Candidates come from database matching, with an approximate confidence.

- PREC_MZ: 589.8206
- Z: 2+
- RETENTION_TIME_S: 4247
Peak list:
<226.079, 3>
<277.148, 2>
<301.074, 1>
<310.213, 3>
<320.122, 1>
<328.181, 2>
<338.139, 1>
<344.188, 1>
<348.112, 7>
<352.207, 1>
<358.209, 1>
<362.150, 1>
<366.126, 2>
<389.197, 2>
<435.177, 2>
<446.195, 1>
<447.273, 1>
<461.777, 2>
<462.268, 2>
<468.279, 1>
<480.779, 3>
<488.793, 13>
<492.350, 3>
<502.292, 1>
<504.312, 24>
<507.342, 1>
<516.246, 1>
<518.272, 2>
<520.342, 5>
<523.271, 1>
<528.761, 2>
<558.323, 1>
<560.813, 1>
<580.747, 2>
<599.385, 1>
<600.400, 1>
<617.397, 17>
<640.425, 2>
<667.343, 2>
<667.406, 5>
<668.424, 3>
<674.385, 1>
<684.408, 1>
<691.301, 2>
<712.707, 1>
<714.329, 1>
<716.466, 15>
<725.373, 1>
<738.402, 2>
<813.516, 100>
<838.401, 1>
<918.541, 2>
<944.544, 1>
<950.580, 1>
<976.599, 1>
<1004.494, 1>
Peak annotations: 504.312 y4 | 617.397 y5 +L | 716.466 y6 +V | 813.516 y7 +P | 488.793 y8++ +Y | 366.126 b3 +DSY | 277.148 y2-NH3 | 348.112 b3-H2O | 310.213 internal-PVL | 358.209 internal-PIF | 520.342 internal-PVLPI
Ranking:
1. DSYPVLPIFK (0.99)
Modified residues: none
Elemental formula: C58H87N11O15
Monoisotopic mass: 1177.6383 Da
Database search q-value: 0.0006

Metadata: Peptides were generated by digestion with trypsin.